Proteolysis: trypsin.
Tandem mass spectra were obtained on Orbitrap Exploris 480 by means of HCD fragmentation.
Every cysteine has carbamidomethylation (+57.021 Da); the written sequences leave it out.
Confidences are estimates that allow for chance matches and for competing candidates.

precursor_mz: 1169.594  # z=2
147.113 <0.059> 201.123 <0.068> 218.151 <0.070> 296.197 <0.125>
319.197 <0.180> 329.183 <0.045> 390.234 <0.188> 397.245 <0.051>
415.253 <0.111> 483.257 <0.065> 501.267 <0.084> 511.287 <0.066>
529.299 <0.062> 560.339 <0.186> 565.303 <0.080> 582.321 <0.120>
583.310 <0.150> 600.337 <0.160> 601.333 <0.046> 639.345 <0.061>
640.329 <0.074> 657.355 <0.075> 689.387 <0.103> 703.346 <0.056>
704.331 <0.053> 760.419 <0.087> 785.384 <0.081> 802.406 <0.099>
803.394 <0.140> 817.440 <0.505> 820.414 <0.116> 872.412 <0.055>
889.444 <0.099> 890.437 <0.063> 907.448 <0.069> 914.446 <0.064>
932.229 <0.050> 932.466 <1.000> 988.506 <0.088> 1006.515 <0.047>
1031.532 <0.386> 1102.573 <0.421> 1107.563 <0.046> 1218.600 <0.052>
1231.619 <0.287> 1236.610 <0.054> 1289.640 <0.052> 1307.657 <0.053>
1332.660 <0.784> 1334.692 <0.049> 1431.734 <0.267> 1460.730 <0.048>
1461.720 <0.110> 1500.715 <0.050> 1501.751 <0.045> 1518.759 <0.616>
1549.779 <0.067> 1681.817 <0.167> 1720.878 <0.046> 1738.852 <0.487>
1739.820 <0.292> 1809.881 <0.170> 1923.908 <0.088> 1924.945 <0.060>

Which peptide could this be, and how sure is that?
#1 VTLTNAGYSVTEAVN(deam)GAEGLATAK (99%)

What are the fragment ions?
[(147.11, "y1"), (218.15, "y2"), (319.20, "y3"), (390.23, "y4"), (560.34, "y6"), (689.39, "y7"), (760.42, "y8"), (817.44, "y9"), (932.47, "y10"), (1031.53, "y11"), (1102.57, "y12"), (1231.62, "y13"), (1332.66, "y14"), (1431.73, "y15"), (1518.76, "y16"), (1681.82, "y17"), (1738.85, "y18"), (1809.88, "y19"), (1923.91, "y20"), (201.12, "b2"), (415.25, "b4"), (529.30, "b5"), (600.34, "b6"), (657.36, "b7"), (820.41, "b8"), (907.45, "b9"), (1006.52, "b10"), (1107.56, "b11"), (1236.61, "b12"), (1307.66, "b13"), (914.45, "y10-H2O"), (1501.75, "y16-NH3"), (296.20, "b3-H2O"), (397.25, "b4-H2O"), (511.29, "b5-H2O"), (582.32, "b6-H2O"), (583.31, "b6-NH3"), (639.35, "b7-H2O"), (640.33, "b7-NH3"), (802.41, "b8-H2O"), (803.39, "b8-NH3"), (889.44, "b9-H2O"), (890.44, "b9-NH3"), (988.51, "b10-H2O"), (1218.60, "b12-H2O"), (1289.64, "b13-H2O"), (329.18, "int LTN")]

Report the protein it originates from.
CheY3-response regulator of secondary chemotaxis operon (cheY3, Q1MC06, Rhizobium johnstonii), residues 20 to 43 (not unique: other genes encoding it, 6).